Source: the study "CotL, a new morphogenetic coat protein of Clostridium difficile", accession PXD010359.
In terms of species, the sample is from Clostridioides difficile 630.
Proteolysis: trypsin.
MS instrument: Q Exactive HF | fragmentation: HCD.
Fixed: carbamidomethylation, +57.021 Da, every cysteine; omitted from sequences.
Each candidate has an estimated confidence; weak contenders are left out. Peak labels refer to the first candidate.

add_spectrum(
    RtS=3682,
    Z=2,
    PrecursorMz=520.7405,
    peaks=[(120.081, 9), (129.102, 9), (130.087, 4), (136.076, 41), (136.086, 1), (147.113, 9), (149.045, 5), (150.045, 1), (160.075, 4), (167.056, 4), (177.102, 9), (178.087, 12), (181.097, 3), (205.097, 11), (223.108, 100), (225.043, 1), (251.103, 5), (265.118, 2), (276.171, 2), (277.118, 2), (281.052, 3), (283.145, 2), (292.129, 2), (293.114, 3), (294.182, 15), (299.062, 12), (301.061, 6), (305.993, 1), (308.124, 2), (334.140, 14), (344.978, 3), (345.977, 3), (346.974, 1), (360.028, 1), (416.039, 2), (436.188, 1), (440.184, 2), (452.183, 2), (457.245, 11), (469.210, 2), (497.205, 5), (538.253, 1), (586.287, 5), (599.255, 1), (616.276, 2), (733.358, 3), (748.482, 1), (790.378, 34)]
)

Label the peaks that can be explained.
y_1 at 147.113, y_2 at 294.182, y_3 at 457.245, y_4 at 586.287, y_5 at 733.358, y_6 at 790.378, b_2 at 251.103, b_3 at 308.124, y_1-H2O at 129.102, y_1-NH3 at 130.087, y_2-H2O at 276.171, a_2 at 223.108, GF-CO internal at 177.102, GF internal at 205.097, EY-CO internal at 265.118, FE internal at 277.118, EY internal at 293.114, GFE internal at 334.140, FEY internal at 440.184, YGFE internal at 497.205, imm(F) at 120.081, imm(Y) at 136.076

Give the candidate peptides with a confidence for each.
SYGFEYFK - 99%

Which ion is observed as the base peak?
That peak, m/z 223.108, is a_2: the first 2 residues (SY), charge 1+, minus CO.

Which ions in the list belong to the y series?
y1, y2, y3, y4, y5 and y6.

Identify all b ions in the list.
b2 and b3.